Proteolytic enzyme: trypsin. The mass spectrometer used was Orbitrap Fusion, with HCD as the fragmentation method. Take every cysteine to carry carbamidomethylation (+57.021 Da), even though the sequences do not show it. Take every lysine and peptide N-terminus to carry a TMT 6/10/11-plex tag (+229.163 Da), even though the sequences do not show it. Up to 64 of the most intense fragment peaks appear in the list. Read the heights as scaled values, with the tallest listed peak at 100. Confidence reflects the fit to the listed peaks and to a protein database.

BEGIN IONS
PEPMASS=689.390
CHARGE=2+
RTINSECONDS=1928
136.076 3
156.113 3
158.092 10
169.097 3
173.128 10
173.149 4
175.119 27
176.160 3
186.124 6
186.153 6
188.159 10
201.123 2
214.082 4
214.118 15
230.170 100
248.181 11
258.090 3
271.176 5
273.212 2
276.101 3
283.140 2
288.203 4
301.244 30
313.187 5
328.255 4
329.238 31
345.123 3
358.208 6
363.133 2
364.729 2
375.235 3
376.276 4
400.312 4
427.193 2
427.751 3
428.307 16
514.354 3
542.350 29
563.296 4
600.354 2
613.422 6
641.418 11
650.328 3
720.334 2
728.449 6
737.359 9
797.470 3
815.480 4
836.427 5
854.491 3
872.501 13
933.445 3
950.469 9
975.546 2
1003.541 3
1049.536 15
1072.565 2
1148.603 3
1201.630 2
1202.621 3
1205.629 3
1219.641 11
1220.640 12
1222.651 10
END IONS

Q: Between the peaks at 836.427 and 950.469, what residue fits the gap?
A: Measured gap 114.042 versus residue mass 114.043: a match to asparagine (N).

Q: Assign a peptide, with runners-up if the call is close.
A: VVNVSSGMSLR 0.99

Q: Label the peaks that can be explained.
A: 158.092 y1-NH3, 173.128 internal SL-CO, 175.119 y1, 186.124 internal VN-CO, 201.123 internal SL, 214.118 internal VN, 230.170 cleaved tag, 258.090 internal SGM-H2O, 271.176 y2-NH3, 276.101 internal SGM, 288.203 y2, 301.244 a1, 313.187 internal VNV, 329.238 b1, 358.208 y3-NH3, 363.133 internal SSGM, 375.235 y3, 400.312 a2, 428.307 b2, 514.354 a3, 542.350 b3, 563.296 y5, 613.422 a4, 641.418 b4, 650.328 y6, 720.334 y7-NH3, 728.449 b5, 737.359 y7, 797.470 b6-H2O, 815.480 b6, 836.427 y8, 854.491 b7-H2O, 872.501 b7, 933.445 y9-NH3, 950.469 y9, 975.546 a8, 1003.541 b8, 1049.536 y10, 1072.565 b9-H2O

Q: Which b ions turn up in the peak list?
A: b1, b2, b3, b4, b5, b6, b7 and b8.